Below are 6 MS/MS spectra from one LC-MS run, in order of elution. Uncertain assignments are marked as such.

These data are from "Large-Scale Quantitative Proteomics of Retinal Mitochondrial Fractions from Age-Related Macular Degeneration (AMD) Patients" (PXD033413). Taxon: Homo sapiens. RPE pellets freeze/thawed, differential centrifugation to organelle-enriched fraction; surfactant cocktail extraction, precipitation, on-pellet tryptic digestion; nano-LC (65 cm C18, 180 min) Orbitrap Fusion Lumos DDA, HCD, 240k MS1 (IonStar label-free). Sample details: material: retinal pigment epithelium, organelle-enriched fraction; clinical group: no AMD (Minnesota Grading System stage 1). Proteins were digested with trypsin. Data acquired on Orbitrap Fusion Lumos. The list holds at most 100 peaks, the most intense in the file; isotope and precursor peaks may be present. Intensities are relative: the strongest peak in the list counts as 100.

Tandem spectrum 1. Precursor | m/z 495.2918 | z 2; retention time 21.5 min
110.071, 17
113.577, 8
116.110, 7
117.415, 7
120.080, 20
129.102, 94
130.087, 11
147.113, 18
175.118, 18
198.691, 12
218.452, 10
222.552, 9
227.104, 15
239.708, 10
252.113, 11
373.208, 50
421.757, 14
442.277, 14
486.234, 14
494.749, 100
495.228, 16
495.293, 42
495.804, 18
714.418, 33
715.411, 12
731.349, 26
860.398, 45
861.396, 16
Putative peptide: unidentified

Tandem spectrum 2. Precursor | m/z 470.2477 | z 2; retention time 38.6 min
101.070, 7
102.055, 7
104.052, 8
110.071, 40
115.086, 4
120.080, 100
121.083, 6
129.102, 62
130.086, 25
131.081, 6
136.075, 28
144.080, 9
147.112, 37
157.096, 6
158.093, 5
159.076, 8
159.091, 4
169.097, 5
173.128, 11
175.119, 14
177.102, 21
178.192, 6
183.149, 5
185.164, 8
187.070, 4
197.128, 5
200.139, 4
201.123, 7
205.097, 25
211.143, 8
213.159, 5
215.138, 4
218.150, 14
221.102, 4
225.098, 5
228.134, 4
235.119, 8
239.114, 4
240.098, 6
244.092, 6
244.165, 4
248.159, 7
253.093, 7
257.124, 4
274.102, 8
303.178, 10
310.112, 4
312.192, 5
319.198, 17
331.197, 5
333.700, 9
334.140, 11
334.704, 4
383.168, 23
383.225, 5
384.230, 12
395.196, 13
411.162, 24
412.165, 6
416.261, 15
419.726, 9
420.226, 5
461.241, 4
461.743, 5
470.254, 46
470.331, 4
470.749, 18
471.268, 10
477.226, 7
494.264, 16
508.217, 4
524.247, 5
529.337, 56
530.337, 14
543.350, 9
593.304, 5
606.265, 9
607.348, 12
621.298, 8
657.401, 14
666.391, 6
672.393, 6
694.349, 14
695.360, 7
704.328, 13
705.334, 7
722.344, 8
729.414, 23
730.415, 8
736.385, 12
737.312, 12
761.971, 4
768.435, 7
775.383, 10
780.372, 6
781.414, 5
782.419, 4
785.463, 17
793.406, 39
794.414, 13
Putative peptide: no confident match

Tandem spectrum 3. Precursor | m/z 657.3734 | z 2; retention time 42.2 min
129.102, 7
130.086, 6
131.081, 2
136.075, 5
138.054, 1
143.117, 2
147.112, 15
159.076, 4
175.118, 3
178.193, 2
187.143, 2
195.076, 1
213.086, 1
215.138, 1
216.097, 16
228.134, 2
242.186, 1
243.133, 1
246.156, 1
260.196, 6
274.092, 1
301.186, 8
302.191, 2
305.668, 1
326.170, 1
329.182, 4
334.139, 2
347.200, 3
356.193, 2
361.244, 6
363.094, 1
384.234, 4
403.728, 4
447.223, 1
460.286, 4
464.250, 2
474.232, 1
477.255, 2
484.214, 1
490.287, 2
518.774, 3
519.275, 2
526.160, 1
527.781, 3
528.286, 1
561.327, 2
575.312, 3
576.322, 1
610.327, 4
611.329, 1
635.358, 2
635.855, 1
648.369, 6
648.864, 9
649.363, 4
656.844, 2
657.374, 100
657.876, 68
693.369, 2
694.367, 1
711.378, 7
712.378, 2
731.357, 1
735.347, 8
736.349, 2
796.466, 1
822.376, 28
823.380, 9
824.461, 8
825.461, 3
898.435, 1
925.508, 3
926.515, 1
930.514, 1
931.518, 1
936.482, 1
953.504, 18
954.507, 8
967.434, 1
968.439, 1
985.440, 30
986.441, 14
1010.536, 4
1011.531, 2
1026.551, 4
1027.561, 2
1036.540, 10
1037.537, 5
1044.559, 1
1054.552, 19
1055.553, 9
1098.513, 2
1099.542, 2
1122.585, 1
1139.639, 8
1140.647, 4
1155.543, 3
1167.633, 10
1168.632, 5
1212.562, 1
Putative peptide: no confident match
A peptide near this m/z would explain some peaks: TGGLYSC(cam)DITAR/2 at m/z 657.31, with 159.08 -> b2 | 175.12 -> y1 | 216.10 -> b3 | 246.16 -> y2 | 329.18 -> b4 | 460.29 -> y4 | 575.31 -> y5 | 735.35 -> y6 | 822.38 -> y7 | 985.44 -> y8 | 1155.54 -> y10 | 1212.56 -> y11

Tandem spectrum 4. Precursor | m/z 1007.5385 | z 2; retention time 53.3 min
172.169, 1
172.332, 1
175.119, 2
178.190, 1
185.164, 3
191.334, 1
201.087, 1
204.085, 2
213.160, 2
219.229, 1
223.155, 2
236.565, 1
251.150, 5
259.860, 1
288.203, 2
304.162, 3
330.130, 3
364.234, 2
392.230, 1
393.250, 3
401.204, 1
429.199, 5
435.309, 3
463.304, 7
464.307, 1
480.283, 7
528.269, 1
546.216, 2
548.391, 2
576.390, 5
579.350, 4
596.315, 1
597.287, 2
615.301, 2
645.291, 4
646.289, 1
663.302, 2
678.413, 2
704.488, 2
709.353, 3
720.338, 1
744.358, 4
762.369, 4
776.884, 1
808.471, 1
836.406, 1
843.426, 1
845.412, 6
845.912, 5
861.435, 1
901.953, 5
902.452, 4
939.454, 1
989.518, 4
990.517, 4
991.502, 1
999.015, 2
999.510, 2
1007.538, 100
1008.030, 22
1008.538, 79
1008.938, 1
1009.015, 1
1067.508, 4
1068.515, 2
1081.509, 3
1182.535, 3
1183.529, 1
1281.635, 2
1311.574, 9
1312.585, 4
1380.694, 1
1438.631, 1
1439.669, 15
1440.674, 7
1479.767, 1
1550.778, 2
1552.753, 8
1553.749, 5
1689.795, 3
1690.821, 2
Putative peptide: no confident match

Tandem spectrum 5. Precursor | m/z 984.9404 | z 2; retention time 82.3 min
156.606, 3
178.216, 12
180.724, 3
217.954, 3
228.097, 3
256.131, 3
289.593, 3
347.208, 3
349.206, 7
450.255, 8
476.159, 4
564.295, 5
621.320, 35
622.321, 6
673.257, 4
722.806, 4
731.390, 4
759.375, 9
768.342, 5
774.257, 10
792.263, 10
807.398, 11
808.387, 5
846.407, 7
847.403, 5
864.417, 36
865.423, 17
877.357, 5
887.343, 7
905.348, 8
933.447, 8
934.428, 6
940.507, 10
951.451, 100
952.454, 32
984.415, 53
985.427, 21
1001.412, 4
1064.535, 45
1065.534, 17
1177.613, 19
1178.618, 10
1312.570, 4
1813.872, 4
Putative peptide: no peptide assigned

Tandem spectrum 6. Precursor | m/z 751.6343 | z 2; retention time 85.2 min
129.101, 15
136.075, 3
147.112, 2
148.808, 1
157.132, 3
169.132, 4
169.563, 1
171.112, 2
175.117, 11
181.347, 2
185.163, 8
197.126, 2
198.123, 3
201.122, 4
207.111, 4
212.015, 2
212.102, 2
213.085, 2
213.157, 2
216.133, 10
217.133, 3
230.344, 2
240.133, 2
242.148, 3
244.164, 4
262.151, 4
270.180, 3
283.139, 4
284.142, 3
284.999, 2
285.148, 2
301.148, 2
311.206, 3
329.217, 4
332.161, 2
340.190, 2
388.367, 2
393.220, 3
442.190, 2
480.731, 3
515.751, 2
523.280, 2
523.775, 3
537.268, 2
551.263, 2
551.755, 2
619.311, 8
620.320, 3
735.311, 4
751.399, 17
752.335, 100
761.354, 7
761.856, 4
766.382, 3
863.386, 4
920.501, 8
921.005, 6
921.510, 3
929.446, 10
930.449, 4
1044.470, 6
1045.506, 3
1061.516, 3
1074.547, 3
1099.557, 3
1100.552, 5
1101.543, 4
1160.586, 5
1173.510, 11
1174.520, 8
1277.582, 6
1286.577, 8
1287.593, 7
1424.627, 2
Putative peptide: no confident match